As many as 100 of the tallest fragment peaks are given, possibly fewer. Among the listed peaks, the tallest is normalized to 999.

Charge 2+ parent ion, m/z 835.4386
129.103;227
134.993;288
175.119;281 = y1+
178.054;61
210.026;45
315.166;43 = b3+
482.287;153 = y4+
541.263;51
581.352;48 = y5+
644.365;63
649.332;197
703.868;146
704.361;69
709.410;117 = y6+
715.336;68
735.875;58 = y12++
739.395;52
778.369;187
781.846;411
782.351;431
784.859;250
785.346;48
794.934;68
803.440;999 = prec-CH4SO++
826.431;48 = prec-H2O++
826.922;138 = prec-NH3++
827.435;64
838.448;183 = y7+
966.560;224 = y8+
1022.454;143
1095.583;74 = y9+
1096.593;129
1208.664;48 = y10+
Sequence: KADM[Oxidation]LEKEQVGHIR
Chance of being right: 0.99
Modified residues: oxidation on M4; Chemical formula: C70H120N22O23S; Intensity explained: 45%; From protein: Serine/threonine-protein kinase 38 (Stk38, Q91VJ4); Location: 122-135; Order not fixed by the main ion series: K1-A2, G11-I13

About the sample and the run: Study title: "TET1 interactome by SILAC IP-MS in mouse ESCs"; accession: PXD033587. The material is from Mus musculus. The study asks whether TET1 has catalytic activity-independent functions at bivalent genes in mouse embryonic stem cells by mapping its protein interactome. FLAG-tagged TET1 immunoprecipitates were compared with empty-vector immunoprecipitates by SILAC, in two label-swapped biological replicates. Sample details: material: embryonic stem cells; silac mix: Tet1 FLAG IP (light) vs empty vector IP (heavy). The digestion used trypsin. The mass spectrometer used was LTQ Orbitrap Velos, with HCD as the fragmentation method.